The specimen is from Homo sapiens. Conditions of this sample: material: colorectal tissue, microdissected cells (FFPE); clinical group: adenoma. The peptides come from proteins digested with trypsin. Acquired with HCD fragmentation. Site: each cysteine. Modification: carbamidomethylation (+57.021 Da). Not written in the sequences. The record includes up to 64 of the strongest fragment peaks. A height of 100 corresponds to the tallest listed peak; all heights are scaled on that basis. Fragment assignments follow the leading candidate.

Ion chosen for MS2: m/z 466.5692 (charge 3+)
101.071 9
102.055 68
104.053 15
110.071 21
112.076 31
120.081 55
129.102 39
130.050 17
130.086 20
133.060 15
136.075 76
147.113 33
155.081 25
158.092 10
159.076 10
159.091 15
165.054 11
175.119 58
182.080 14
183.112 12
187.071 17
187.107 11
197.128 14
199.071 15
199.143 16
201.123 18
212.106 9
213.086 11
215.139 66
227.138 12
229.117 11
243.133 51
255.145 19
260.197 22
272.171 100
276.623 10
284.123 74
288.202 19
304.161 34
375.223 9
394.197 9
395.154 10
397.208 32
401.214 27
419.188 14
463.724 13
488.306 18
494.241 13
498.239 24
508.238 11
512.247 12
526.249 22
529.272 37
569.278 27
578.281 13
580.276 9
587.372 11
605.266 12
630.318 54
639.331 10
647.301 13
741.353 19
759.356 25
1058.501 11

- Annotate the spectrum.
  272.171 = y2 | 284.123 = int EPG | 102.055 = E immonium | 215.139 = a2 | 175.119 = y1 | 630.318 = y5 | 243.133 = b2 | 529.272 = y4 | 397.208 = b4 | 569.278 = y10-18^2 | 401.214 = y3 | 759.356 = y6 | 526.249 = b5 | 741.353 = y6-18 | 255.145 = y2-17 | 578.281 = y10^2 | 512.247 = y4-17 | 1058.501 = y9 | 508.238 = b5-18 | 158.092 = y1-17 | 639.331 = b6 | 101.071 = Q immonium

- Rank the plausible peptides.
  LEPGELETQEPR (0.99)

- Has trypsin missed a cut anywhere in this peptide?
  Missed sites: 0.